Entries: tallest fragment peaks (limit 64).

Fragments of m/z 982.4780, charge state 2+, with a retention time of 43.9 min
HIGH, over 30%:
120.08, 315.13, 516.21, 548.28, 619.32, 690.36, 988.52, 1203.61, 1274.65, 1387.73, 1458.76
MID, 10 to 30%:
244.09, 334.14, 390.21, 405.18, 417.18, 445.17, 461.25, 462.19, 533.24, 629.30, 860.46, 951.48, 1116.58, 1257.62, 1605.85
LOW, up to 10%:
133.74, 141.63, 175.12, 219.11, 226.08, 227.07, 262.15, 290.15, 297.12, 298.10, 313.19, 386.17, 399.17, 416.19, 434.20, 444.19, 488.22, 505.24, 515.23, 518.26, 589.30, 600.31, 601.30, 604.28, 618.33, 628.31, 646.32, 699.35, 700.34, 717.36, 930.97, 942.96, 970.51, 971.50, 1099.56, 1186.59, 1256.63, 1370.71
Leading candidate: QDAFALASQQK(+86.00)AASAQSR - 0.99
Modified residues: malonylation on K11
Calculated mass: 1962.9395 Da
Error: +1.0 ppm
Explained intensity: 48%
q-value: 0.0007
Species: Mus musculus
Annotation: {"imm F": 120.08, "y1": 175.12, "internal AF": 219.11, "b2-H2O": 226.08, "b2-NH3": 227.07, "b2": 244.09, "y2": 262.15, "internal AFA": 290.15, "b3-H2O": 297.12, "b3-NH3": 298.10, "b3": 315.13, "internal DAF": 334.14, "y3": 390.21, "internal DAFA": 405.18, "a4": 434.20, "b4-H2O": 444.19, "b4-NH3": 445.17, "y4": 461.25, "b4": 462.19, "a5": 505.24, "b5-H2O": 515.23, "b5-NH3": 516.21, "b5": 533.24, "y5": 548.28, "y6-H2O": 601.30, "a6": 618.33, "y6": 619.32, "b6-H2O": 628.31, "b6-NH3": 629.30, "b6": 646.32, "y7": 690.36, "b7-H2O": 699.35, "b7-NH3": 700.34, "b7": 717.36}

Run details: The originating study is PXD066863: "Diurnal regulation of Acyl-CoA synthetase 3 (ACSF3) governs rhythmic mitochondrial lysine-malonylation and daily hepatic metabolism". Sample: Mus musculus. The sample: material: liver; genotype: Acsf3 knockdown (sh-Acsf3); time: 21 hour; extract: anti-malonyl-lysine antibody enrichment; spike-in: heavy SILAC liver reference mix. Proteins were cut into peptides with trypsin. The mass spectrometer used was Orbitrap Exploris 480, with HCD as the fragmentation method.